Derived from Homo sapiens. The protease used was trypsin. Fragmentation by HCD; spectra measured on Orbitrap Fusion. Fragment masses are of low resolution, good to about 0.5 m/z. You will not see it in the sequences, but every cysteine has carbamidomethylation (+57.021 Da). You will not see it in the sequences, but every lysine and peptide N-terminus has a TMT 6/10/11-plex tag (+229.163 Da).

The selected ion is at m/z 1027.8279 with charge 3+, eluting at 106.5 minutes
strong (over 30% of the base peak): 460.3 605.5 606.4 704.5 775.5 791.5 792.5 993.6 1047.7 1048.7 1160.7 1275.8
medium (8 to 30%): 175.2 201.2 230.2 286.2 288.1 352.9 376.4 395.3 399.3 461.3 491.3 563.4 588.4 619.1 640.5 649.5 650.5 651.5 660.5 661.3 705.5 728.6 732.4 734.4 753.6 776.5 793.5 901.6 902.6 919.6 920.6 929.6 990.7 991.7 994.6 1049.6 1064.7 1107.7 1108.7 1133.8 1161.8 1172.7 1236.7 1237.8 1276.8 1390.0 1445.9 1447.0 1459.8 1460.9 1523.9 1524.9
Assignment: TEPM[+15.9949]AW[+31.9898]NETADLGLDIGAQGEPLGYR [0.90]
Modified residues: oxidation on M4 and dioxidation on W6; Mass error: +0.6 ppm; Measured neutral mass: 3080.462 Da; Stretches of unproven order: T1-E2, P3-M4, T9-D11, G13-L14, P22-L23, G24-Y25
Matched peaks:
m/z 605.5: y5
m/z 1047.7: y10
m/z 460.3: b2
m/z 1048.7: y10 isotope
m/z 791.5: y7
m/z 1160.7: y11
m/z 704.5: b4
m/z 775.5: b5
m/z 993.6: b6
m/z 606.4: y5 isotope
m/z 1275.8: y12
m/z 1445.9: y14
m/z 1447.0: y14 isotope
m/z 619.1: b8++
m/z 1161.8: y11 isotope
m/z 990.7: y9
m/z 1276.8: y12 isotope
m/z 588.4: y5-NH3
m/z 919.6: y8
m/z 175.2: y1
m/z 734.4: y6
m/z 994.6: b6 isotope
m/z 991.7: y9 isotope
m/z 1523.9: b11
m/z 395.3: y3
m/z 1236.7: b8
m/z 776.5: b5 isotope
m/z 1524.9: b11 isotope
m/z 352.9: b4++
m/z 1107.7: b7
m/z 920.6: y8 isotope
m/z 461.3: b2 isotope
m/z 705.5: b4 isotope
m/z 902.6: y8-NH3
m/z 1237.8: b8 isotope
m/z 901.6: y8-H2O
m/z 1108.7: b7 isotope